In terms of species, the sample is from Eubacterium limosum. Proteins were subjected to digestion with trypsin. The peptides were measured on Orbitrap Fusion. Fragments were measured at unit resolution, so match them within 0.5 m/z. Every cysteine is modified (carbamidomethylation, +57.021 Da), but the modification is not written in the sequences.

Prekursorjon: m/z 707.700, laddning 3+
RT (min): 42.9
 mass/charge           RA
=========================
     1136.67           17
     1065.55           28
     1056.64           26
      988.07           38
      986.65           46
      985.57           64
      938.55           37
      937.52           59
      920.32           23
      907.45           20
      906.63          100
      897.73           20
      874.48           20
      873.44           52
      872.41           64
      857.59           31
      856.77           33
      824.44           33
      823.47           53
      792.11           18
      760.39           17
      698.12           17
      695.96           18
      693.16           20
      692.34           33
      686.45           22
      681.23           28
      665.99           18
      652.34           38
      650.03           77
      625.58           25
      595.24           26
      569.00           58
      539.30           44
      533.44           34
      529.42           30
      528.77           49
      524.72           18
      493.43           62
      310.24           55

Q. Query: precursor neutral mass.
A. (m/z − 1.00728) × 3 = 2120.078 Da.

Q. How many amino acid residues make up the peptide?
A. 19 residues in total.

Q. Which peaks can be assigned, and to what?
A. 310.24 -> y2 | 493.43 -> b9^2+ | 528.77 -> b10^2+ | 533.44 -> y9^2+ | 539.30 -> b5 | 569.00 -> y10^2+ | 595.24 -> y5 | 625.58 -> y11^2+ | 650.03 -> b12^2+ | 652.34 -> b6 | 792.11 -> y14^2+ | 823.47 -> y7 | 824.44 -> y7 13C | 856.77 -> b16^2+ | 872.41 -> b8 | 897.73 -> b17-H2O^2+ | 906.63 -> b17^2+ | 937.52 -> y8 | 938.55 -> y8 13C | 985.57 -> b9 | 986.65 -> b9 13C | 988.07 -> b18^2+ | 1056.64 -> b10 | 1065.55 -> y9 | 1136.67 -> y10

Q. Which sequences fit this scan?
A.
* DPVNILGYIAQNIDEGVYK (prob. 0.99)

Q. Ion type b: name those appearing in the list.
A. b5, b6, b8, b9, b10, b12, b16, b17 and b18.

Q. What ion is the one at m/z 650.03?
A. What appears at m/z 650.03 is b12^2+, namely the first 12 residues (DPVNILGYIAQN), charge 2+.

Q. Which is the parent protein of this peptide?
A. Pyridine nucleotide-disulfide oxidoreductase (B2M23_01280, A0AAC9QRD9), residues 442 to 460; number of other genes with the same peptide: 2.

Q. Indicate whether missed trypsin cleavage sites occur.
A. No missed cleavages.